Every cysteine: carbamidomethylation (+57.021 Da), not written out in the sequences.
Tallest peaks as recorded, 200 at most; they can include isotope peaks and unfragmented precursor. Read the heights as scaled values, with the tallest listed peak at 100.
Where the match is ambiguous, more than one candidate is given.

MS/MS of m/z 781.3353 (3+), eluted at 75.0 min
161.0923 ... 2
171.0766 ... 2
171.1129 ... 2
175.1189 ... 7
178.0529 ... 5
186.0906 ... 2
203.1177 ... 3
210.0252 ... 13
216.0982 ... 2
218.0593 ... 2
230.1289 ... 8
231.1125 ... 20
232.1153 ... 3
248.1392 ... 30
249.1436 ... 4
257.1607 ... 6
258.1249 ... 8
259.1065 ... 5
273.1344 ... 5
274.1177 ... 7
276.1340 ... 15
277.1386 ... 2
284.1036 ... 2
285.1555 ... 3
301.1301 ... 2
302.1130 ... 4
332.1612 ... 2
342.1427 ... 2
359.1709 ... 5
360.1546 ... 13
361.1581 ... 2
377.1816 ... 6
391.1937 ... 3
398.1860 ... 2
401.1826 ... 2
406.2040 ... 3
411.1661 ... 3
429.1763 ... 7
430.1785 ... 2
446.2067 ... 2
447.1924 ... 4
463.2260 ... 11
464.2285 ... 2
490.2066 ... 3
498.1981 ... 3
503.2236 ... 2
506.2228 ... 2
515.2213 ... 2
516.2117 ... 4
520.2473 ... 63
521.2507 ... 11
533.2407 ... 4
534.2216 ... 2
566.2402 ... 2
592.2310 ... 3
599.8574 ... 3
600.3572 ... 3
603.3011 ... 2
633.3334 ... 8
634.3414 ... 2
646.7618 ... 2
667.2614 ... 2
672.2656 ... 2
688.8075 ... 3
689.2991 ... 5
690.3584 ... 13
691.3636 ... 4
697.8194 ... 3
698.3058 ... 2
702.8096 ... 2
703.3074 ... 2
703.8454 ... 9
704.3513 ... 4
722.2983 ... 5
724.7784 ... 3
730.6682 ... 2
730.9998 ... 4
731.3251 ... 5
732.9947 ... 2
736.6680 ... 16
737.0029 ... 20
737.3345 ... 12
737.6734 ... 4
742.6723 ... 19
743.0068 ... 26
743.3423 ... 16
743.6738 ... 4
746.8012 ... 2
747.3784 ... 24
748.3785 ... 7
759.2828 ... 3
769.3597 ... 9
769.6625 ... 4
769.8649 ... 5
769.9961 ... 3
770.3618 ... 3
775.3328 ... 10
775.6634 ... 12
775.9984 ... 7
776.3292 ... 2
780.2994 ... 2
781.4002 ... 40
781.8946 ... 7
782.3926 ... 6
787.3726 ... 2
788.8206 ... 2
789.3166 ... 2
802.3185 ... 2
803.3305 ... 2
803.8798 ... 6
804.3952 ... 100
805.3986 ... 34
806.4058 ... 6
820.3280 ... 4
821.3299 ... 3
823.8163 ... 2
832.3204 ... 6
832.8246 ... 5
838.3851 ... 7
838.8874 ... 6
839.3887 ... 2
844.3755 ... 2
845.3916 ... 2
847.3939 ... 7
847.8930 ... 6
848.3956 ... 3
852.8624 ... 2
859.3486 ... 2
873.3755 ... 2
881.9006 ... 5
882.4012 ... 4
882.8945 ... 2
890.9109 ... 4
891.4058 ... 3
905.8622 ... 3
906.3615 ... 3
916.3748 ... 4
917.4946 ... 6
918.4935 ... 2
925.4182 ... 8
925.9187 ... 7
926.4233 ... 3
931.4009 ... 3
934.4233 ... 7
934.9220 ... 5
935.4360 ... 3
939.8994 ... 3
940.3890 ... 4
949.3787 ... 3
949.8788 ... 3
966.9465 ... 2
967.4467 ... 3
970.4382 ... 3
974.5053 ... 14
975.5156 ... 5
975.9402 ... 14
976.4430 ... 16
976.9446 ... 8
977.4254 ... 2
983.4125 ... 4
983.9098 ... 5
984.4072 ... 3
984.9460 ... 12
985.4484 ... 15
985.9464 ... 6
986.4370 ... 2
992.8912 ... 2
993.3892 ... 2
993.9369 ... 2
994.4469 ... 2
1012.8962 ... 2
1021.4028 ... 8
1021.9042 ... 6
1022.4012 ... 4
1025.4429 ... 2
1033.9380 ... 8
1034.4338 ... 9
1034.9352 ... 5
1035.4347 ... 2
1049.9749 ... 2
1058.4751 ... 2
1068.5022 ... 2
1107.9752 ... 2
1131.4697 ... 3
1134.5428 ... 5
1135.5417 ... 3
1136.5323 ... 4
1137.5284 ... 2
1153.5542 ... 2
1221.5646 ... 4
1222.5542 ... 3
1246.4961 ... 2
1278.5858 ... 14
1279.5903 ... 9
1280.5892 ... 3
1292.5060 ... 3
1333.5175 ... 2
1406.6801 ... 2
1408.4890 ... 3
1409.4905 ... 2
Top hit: QFTSSSS[Phospho]MKGSCGIGGGIGGGSSR
Chance of being right: 85%
Alternative assignments: QFTSSS[Phospho]SMKGSCGIGGGIGGGSSR 15%
Modified residues: phosphorylation on S7 | Molecular formula: C89H149N30O38PS2 | Theoretical neutral mass: 2340.9828 Da | Backbone bonds with an ion: 18 of 23 | Measured neutral mass: 2340.984 Da | Order taken from the database: Q1-F2, G13-I14, G21-S23
Assigned peaks (top candidate):
int(GI) 171.11
y1 175.12
int(CG) 218.06
a2 248.14
a2+i 249.14
b2-H2O 258.12
b2-NH3 259.11
b2 276.13
b2+i 277.14
int(GIGG) 285.16
y3-NH3 332.16
b3-H2O 359.17
b3-NH3 360.15
b3-NH3+i 361.16
b3 377.18
y4 406.20
b4-H2O 446.21
b4-NH3 447.19
y5 463.23
y5+i 464.23
y6-NH3 503.22
y6 520.25
y6+i 521.25
b5-H2O 533.24
b5-NH3 534.22
y7 633.33
y7+i 634.34
y8 690.36
y8+i 691.36
y16^2 703.85
y16^2+i 704.35
y9 747.38
y9+i 748.38
y17^2 769.36
y17^2+i 769.86
y17^2+2i 770.36
precursor-H2O^3 775.33
precursor-H2O^3+i 775.66
precursor-H2O^3+2i 776.00
precursor-H2O^3+3i 776.33
y10-NH3 787.37
y18-H3PO4^2 803.88
y10 804.40
y10+i 805.40
y10+2i 806.41
y19-H3PO4^2 847.39
y19-H3PO4^2+i 847.89
y19-H3PO4^2+2i 848.40
y18^2 852.86
y20-H3PO4^2 890.91
y20-H3PO4^2+i 891.41
y21-H3PO4^2 934.42
y21-H3PO4^2+i 934.92
y20^2 939.90
b19^2 940.39
y12 974.51
y12+i 975.52
y21^2 983.41
y21^2+i 983.91
y21^2+2i 984.41
y22-H3PO4^2 984.95
y22-H3PO4^2+i 985.45
y22-H3PO4^2+2i 985.95
y22^2 1033.94
y22^2+i 1034.43
y22^2+2i 1034.94
y22^2+3i 1035.43
y23-H3PO4^2 1058.48
y13 1134.54
y13+i 1135.54
y14 1221.56
y15 1278.59
y15+i 1279.59
y15+2i 1280.59
y16 1406.68
b13-NH3 1408.49
b13-NH3+i 1409.49

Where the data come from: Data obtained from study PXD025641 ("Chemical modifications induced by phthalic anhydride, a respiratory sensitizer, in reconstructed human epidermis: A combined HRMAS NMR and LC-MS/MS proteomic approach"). In terms of species, the sample is from Homo sapiens. The sample: material: reconstructed human epidermis. Proteins were cut into peptides with trypsin. For these measurements the instrument was Q Exactive HF.